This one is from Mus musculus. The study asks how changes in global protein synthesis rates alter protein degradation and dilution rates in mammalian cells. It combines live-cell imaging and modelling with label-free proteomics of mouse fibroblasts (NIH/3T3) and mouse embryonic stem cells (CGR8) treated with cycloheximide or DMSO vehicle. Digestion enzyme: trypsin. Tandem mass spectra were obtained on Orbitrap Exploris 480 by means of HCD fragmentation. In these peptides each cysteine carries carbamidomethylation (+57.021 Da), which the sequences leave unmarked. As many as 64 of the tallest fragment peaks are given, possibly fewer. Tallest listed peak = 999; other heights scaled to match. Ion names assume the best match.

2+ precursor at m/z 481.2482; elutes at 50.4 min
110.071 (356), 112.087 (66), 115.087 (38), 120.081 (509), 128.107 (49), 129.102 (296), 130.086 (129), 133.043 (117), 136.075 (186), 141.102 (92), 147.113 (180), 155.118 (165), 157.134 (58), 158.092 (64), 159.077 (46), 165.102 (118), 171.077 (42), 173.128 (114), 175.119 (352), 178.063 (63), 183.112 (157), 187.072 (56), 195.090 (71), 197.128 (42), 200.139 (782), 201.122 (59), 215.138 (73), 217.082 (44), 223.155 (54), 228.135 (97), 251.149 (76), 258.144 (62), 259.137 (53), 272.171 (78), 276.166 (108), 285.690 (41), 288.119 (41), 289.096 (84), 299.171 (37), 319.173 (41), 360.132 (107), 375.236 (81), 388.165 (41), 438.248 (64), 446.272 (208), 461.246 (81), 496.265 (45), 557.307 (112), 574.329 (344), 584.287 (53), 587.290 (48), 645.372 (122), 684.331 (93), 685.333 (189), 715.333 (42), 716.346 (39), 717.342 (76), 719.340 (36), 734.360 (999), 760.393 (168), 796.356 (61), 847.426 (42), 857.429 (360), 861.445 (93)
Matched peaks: {"112.087": "immonium R-NH3", "133.043": "immonium C(cam)", "158.092": "y1-NH3", "175.119": "y1", "200.139": "a2", "228.135": "b2", "259.137": "y2-NH3", "276.166": "y2", "299.171": "int. QAV", "360.132": "int. CQA", "375.236": "y3", "388.165": "b3", "446.272": "y4", "557.307": "y5-NH3", "574.329": "y5", "716.346": "y6-H2O", "734.360": "y6"}
Proposed peptide: NICQAVTR (confidence 0.99)
Modifications: only the fixed ones | Chemical formula: C38H68N14O13S | Calculated monoisotopic mass: 960.4811 Da | Mass error: +0.8 ppm | Intensity explained: 42% | Bonds covered: 6 of 7 | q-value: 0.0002 | Order taken from the database: N1-I2